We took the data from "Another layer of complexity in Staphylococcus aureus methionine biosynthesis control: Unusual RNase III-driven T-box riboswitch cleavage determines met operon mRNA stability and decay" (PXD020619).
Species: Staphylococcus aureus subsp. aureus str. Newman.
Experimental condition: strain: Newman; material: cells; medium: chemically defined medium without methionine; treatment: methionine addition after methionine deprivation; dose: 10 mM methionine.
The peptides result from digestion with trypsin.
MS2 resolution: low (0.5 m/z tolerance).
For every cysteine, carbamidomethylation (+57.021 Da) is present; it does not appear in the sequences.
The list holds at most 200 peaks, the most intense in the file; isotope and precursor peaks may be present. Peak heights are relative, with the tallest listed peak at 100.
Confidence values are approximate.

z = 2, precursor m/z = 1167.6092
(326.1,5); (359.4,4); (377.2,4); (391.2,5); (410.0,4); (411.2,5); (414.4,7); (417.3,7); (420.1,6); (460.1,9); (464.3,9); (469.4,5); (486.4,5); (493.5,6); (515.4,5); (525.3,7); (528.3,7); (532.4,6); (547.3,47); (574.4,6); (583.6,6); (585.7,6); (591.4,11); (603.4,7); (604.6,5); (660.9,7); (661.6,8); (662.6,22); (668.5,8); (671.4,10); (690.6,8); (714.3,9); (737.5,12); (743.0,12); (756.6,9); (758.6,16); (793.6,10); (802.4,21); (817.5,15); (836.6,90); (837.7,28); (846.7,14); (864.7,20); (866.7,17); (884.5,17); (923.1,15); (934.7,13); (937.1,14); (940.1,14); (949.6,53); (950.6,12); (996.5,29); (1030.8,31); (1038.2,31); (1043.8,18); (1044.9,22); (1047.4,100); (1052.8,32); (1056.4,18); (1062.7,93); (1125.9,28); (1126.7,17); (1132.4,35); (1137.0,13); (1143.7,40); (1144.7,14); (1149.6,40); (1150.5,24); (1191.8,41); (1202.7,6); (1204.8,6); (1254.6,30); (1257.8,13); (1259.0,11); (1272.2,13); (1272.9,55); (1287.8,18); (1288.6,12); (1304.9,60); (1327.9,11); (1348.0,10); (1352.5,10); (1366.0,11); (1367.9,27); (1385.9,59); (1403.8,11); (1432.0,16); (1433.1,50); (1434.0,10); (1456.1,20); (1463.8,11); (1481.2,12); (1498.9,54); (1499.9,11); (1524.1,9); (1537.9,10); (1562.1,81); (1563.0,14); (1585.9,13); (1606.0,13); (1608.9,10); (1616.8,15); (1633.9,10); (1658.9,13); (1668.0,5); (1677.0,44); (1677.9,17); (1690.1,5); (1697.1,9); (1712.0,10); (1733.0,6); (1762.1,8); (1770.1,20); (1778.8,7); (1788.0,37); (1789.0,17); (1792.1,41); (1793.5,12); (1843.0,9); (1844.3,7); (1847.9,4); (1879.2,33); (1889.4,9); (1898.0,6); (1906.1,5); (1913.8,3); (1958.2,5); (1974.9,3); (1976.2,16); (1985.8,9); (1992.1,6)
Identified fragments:
- 359.4: y3
- 547.3: y5
- 662.6: y6
- 836.6: y8
- 949.6: y9
- 1062.7: y10
- 1191.8: y11
- 1304.9: y12
- 1433.1: y13
- 1562.1: y14
- 1677.0: y15
- 1792.1: y16
- 1879.2: y17
- 940.1: y17^2
- 1992.1: y18
- 1047.4: y19^2
- 1030.8: b9
- 1143.7: b10
- 1272.9: b11
- 1385.9: b12
- 1498.9: b13
- 1585.9: b14
- 1788.0: b16
- 1976.2: b18
- 1287.8: y12-17
- 756.6: b7-17
- 884.5: b8-18
- 1367.9: b12-18
- 1770.1: b16-18
- 1958.2: b18-18
- 515.4: a5
- 837.7: y8 isotope
- 950.6: y9 isotope
- 1144.7: b10 isotope
- 1288.6: y12-17 isotope
- 1434.0: y13 isotope
- 1499.9: b13 isotope
- 1563.0: y14 isotope
- 1677.9: y15 isotope
- 1789.0: b16 isotope
Leading candidate: LQTLSDDEKLELLSSDGMLVK (99%)
Precursor error: +0.1 ppm | Share of listed intensity explained: 56% | Bonds covered: 16 of 20 | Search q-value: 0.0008 | Protein match: Uncharacterized protein (NWMN_0775, A0A0H3KF92) | Neutral mass: 2333.204 Da